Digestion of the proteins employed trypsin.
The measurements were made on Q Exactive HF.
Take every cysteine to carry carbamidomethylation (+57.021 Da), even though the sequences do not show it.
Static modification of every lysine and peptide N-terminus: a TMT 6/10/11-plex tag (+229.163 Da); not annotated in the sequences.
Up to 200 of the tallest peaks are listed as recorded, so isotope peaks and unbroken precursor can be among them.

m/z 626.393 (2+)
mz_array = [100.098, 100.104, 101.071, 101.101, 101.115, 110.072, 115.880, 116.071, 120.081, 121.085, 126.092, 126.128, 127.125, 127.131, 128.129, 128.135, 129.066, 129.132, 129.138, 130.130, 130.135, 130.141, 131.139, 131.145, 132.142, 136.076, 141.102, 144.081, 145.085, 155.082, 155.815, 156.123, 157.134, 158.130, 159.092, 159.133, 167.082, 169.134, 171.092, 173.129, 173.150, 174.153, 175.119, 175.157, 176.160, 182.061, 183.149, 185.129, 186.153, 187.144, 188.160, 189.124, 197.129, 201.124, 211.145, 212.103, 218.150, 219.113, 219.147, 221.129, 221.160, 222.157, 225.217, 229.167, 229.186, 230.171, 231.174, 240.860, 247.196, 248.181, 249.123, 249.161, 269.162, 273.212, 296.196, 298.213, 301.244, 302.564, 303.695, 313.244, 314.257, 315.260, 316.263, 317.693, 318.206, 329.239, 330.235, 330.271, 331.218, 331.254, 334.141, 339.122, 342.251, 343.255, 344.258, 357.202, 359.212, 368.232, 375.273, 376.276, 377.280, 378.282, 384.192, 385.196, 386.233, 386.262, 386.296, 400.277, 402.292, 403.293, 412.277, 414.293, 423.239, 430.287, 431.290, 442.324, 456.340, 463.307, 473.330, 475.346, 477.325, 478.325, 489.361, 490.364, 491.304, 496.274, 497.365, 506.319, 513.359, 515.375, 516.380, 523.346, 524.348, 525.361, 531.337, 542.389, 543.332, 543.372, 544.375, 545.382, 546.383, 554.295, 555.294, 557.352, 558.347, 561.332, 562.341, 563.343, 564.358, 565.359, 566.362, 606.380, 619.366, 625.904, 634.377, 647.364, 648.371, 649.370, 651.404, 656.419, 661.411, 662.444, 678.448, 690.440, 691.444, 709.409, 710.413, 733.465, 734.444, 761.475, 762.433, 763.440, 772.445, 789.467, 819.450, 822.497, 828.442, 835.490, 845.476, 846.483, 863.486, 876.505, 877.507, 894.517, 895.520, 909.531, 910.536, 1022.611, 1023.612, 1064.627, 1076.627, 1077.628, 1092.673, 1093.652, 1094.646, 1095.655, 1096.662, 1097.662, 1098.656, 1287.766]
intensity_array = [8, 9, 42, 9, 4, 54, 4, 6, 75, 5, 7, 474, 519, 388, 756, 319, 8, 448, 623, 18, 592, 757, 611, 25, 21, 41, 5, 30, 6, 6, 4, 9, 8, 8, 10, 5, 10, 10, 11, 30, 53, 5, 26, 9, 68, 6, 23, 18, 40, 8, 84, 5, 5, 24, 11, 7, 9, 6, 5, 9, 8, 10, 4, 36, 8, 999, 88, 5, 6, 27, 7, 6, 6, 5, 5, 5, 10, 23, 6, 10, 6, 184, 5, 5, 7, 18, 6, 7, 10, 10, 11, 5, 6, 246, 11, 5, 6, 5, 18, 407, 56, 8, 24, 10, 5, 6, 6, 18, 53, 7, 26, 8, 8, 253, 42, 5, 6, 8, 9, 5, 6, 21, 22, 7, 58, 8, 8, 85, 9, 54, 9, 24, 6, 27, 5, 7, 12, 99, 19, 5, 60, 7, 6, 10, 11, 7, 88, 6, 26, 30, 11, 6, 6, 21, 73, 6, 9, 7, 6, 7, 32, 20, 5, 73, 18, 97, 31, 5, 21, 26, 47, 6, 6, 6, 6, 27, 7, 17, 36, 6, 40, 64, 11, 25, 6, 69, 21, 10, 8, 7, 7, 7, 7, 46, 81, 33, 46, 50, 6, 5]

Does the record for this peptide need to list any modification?
The answer is no.

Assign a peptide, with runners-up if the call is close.
LSIFADK (prob. 99%)

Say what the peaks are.
376.276 [y1], 491.304 [y2], 562.341 [y3], 709.409 [y4], 822.497 [y5], 909.531 [y6], 343.255 [b1], 430.287 [b2], 543.372 [b3], 690.440 [b4], 761.475 [b5], 876.505 [b6], 412.277 [b2-H2O], 525.361 [b3-H2O], 315.260 [a1], 402.292 [a2], 515.375 [a3], 662.444 [a4], 173.129 [internal SI-CO], 201.124 [internal SI], 219.113 [internal FA], 334.141 [internal FAD], 120.081 [imm F], 230.171 [whole tag], 126.128 [reporter], 127.125 [reporter], 127.131 [reporter], 128.129 [reporter], 128.135 [reporter], 129.132 [reporter], 129.138 [reporter], 130.130 [reporter], 130.135 [reporter], 130.141 [reporter], 131.139 [reporter], 131.145 [reporter], 121.085 [imm F M+1], 132.142 [reporter M+1], 231.174 [whole tag M+1], 316.263 [a1 M+1], 344.258 [b1 M+1], 377.280 [y1 M+1], 378.282 [y1 M+2], 403.293 [a2 M+1], 431.290 [b2 M+1], 516.380 [a3 M+1], 544.375 [b3 M+1], 545.382 [b3 M+2], 563.343 [y3 M+1], 691.444 [b4 M+1], 710.413 [y4 M+1], 877.507 [b6 M+1], 910.536 [y6 M+1]

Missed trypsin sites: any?
None present.

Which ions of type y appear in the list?
y1, y2, y3, y4, y5 and y6.

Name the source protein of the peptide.
Small ribosomal subunit protein mS31 (Mrps31, Q61733), residues 245 to 251.

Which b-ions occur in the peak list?
b1, b2, b3, b4, b5 and b6.